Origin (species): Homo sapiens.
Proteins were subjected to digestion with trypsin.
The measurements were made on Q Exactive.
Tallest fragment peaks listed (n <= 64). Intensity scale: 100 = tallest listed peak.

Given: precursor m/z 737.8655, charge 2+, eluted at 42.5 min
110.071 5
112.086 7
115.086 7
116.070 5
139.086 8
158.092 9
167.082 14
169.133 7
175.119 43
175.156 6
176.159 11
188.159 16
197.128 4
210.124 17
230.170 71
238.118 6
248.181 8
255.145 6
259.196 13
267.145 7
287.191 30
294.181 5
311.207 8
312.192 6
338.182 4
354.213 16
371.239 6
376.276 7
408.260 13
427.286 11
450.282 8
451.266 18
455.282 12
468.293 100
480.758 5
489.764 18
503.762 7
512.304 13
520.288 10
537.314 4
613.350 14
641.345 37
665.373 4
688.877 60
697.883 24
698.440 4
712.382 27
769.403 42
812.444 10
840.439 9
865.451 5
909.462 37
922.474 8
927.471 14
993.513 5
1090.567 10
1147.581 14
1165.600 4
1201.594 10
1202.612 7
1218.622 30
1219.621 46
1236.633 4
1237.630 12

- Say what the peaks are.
  imm(R-NH3) (112.086), y1-NH3 (158.092), PV-CO internal (169.133), y1 (175.119), PV internal (197.128), intact tag (230.170), a1 (259.196), b1 (287.191), PPV internal (294.181), y3-NH3 (354.213), y3 (371.239), a3 (427.286), y4-H2O (450.282), y4-NH3 (451.266), b3 (455.282), y4 (468.293), b4 (512.304), y5-H3PO4 (537.314), a5 (613.350), b5 (641.345), y7-H3PO4 (665.373), precursor-H3PO4²⁺ (688.877), b6 (712.382), b7 (769.403), a8 (812.444), b8 (840.439), y9-H3PO4 (865.451), b9-H3PO4 (909.462), y10-H3PO4 (922.474), y11-H3PO4 (993.513), y12-H3PO4 (1090.567)

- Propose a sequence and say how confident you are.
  {"[TMT6plex]-GPAGEAGAS[Phospho]PPVR": 0.99}

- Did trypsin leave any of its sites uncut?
  None.

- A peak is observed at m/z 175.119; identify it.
  Identity of m/z 175.119: y1 - the last residue (R), charge 1+.

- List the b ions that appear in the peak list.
  b1, b3, b4, b5, b6, b7 and b8.

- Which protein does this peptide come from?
  Beta-2-syntrophin (SNTB2, Q13425), residues 102 to 114.